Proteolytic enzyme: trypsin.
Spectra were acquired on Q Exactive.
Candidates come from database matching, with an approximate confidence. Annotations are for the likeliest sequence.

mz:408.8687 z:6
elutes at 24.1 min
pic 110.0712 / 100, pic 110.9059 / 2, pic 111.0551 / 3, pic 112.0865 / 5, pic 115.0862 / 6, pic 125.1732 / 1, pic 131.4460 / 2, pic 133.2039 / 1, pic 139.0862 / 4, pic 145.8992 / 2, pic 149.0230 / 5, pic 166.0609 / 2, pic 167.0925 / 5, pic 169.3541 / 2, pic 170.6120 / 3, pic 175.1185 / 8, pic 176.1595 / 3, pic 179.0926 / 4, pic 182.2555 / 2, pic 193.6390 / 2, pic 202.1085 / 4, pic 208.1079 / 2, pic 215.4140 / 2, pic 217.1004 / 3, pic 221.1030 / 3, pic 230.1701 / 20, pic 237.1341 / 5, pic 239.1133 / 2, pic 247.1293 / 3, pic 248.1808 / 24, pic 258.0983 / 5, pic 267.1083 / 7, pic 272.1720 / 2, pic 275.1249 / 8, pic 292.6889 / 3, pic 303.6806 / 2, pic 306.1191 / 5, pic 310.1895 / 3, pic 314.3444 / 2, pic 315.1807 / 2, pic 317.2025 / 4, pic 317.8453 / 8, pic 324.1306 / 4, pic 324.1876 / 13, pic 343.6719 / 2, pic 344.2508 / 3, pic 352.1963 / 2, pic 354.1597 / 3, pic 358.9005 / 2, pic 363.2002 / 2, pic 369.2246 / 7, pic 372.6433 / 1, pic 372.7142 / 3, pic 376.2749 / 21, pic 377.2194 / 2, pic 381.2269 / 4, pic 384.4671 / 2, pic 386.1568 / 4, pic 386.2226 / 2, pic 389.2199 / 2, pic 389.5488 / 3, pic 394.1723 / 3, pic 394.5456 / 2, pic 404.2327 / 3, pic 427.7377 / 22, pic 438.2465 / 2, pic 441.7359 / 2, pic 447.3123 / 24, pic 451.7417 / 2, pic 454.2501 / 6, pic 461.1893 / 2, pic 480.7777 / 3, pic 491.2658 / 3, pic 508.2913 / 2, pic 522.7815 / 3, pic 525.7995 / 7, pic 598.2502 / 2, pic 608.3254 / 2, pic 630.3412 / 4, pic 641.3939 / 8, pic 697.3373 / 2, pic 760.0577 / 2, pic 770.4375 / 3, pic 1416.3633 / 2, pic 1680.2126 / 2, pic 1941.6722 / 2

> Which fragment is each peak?
H immonium 110.07; y2 447.31; y1 376.27; cleaved tag 230.17; b4++ 324.19; internal-HH 275.12; y4 641.39; internal-HE 267.11; y6++ 454.25; internal-VH 237.13; internal-HEG-H2O 306.12; R-NH3 immonium 112.09; b4-NH3 630.34; b1 317.20; internal-HEG 324.13; y5 770.44; y3++ 292.69; b5++ 372.71; internal-HH-CO 247.13; b2 404.23; b3 491.27; y7++ 522.78; b4-H2O++ 315.18; b2-H2O 386.22; internal-HE-CO 239.11; y8+++ 394.55; internal-HHEG 461.19

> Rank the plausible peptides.
(tmt)-SSSRPC(cam)S(ph)PVHHHEGHAK(tmt)
Probability correct: 0.99

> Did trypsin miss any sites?
There are none.

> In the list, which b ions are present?
b1, b2, b3, b4 and b5.